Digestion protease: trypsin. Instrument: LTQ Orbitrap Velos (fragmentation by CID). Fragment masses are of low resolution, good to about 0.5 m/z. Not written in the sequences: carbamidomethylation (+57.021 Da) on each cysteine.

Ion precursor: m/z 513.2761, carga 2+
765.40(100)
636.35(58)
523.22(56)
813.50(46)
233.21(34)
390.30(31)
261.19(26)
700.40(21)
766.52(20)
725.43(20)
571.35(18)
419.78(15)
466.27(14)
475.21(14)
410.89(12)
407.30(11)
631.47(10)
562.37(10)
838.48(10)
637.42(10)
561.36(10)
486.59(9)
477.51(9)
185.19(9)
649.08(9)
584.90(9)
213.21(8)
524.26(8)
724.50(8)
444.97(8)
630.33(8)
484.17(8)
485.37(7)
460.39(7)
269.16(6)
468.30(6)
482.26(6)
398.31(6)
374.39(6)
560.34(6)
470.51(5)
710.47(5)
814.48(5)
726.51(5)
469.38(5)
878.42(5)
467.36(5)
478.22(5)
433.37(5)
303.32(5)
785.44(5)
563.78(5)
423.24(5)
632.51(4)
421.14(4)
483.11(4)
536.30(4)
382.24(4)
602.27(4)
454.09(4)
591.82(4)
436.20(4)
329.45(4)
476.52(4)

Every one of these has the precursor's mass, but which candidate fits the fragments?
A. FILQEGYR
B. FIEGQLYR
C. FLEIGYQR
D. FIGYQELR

It's C: FLEIGYQR.

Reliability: very high
Interpreted peaks: y2 303.32; y3 466.27; y4 523.22; y5 636.35; y6 765.40; y7 878.42; b2 261.19; b3 390.30; b5 560.34; a2 233.21; y3 isotope 467.36; y4 isotope 524.26; y5 isotope 637.42; y6 isotope 766.52